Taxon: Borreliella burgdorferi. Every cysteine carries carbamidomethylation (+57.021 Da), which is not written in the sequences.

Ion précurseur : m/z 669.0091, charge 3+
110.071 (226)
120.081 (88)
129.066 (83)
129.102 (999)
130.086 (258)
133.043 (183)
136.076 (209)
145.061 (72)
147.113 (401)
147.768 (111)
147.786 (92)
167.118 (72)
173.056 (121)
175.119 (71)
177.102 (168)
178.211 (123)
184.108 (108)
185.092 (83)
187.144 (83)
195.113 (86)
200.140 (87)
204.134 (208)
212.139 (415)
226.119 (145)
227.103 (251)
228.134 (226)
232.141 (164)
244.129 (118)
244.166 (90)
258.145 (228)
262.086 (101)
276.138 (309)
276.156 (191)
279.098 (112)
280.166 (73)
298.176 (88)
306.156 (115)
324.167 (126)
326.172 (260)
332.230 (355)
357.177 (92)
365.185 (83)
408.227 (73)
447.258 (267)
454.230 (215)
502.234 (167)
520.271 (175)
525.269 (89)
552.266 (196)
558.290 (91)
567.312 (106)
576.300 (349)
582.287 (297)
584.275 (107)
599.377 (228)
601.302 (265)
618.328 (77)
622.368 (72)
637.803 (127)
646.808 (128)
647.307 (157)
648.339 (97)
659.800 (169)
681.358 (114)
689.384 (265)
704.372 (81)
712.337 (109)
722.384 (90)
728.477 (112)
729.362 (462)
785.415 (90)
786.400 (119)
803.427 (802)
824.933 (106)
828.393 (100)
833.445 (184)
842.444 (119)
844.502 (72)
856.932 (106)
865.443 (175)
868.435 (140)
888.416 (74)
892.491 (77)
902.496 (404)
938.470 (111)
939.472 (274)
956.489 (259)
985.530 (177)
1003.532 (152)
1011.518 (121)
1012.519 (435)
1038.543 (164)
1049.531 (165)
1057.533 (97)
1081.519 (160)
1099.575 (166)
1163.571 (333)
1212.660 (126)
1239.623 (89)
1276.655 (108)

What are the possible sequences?
#1 KM[Oxidation]PEVQLNM[Oxidation]VNIEDKGK (confidence 0.99)

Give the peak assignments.
129.102 y1-H2O, 130.086 y1-NH3, 147.113 y1, 200.140 internal VQ-CO, 204.134 y2, 212.139 b2-CH4SO, 227.103 internal PE, 228.134 internal VQ, 244.129 internal DK, 262.086 internal NM[Oxidation], 276.138 b2, 326.172 internal PEV, 332.230 y3, 357.177 internal EVQ, 365.185 b6 2+, 447.258 y4, 454.230 internal PEVQ, 502.234 b4, 525.269 y9 2+, 552.266 b9 2+, 558.290 y5-H2O, 567.312 internal PEVQL, 576.300 y5, 582.287 y10 2+, 584.275 b5-NH3, 601.302 b5, 681.358 internal PEVQLN, 689.384 y6, 712.337 b6-NH3, 729.362 b6, 785.415 y7-H2O, 786.400 y7-NH3, 803.427 y7, 828.393 b14-H2O 2+, 833.445 y15-CH4SO 2+, 842.444 b7, 856.932 y15-NH3 2+, 865.443 y15 2+, 892.491 b8-CH4SO, 902.496 y8, 938.470 b8-H2O, 956.489 b8, 985.530 y9-CH4SO, 1049.531 y9, 1099.575 y10-CH4SO, 1163.571 y10, 1212.660 y11-CH4SO, 1276.655 y11

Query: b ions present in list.
b2, b4, b5, b6, b7, b8 and b9.

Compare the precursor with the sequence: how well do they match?
The calculated m/z equals 669.0079; accordingly, the error equals +1.7 ppm.

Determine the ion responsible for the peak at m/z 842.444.
The peak at m/z 842.444 belongs to b7, i.e. the first 7 residues (KMPEVQL), charge 1+.

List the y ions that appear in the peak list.
y1, y2, y3, y4, y5, y6, y7, y8, y9, y10, y11 and y15.